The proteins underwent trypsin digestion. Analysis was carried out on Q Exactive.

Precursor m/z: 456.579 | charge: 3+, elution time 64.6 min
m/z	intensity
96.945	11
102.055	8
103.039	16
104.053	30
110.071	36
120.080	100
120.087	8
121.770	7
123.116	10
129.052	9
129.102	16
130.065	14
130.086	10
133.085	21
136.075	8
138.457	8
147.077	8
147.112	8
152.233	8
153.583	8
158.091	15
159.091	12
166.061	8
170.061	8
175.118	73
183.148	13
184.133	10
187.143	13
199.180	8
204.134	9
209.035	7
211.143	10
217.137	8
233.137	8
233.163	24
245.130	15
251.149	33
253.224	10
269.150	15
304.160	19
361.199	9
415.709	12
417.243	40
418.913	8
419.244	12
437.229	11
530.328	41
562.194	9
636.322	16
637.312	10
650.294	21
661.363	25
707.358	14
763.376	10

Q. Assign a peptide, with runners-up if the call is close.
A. LHWQAAMLLER (prob. 0.99)

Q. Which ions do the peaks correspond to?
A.
m/z 175.118: y1
m/z 530.328: y4
m/z 417.243: y3
m/z 110.071: imm H
m/z 251.149: b2
m/z 104.053: imm M
m/z 661.363: y5
m/z 304.160: y2
m/z 636.322: b5
m/z 158.091: y1-NH3
m/z 245.130: int ML
m/z 707.358: b6
m/z 159.091: imm W
m/z 437.229: b3
m/z 217.137: int ML-CO
m/z 102.055: imm E
m/z 233.137: b2-H2O

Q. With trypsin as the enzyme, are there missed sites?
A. It has none.

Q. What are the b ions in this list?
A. b2, b3, b5 and b6.

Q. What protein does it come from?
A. RCK C-terminal domain-containing protein (NITMOv2_2059, A0A0K2GBZ5), residues 40 to 50.